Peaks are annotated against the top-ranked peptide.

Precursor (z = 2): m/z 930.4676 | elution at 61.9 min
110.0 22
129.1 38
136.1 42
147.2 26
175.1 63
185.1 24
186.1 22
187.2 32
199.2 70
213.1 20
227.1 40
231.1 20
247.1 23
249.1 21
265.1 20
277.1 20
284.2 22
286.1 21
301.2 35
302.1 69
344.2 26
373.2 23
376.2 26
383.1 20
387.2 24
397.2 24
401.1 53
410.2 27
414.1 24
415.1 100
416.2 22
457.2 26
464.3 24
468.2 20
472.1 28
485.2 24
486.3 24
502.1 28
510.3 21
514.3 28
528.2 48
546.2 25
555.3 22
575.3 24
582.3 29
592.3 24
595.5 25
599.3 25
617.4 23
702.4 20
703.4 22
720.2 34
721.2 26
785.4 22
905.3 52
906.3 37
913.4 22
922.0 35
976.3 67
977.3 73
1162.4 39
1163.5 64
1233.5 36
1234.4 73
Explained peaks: 175.1 y1; 199.2 a2; 227.1 b2; 457.2 b4; 464.3 y4; 510.3 b5-H2O; 528.2 b5; 592.3 y5; 599.3 a6; 617.4 y10 2+; 702.4 y12 2+; 720.2 y6; 905.3 y7; 906.3 y7 iso1; 976.3 y8; 1162.4 y9; 1233.5 y10
Candidate: LIDDAVAWAK[Carbamidomethyl]QQSSDR
Confidence: 90%
Competing matches: none
Modified residues: carbamidomethylation on K10
Elemental formula: C79H126N24O28
Precursor error: +1.8 ppm
Explained intensity: 31%
Backbone bonds with an ion: 11 of 15

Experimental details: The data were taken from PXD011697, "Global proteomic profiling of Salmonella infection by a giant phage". The sample was taken from Salmonella phage SPN3US. Sample details: material: cells; medium: M9CA medium with glucose. The enzyme used for digestion was trypsin. The instrument in this experiment was Orbitrap Fusion Lumos. Expect fragment mass errors of up to 0.5 m/z.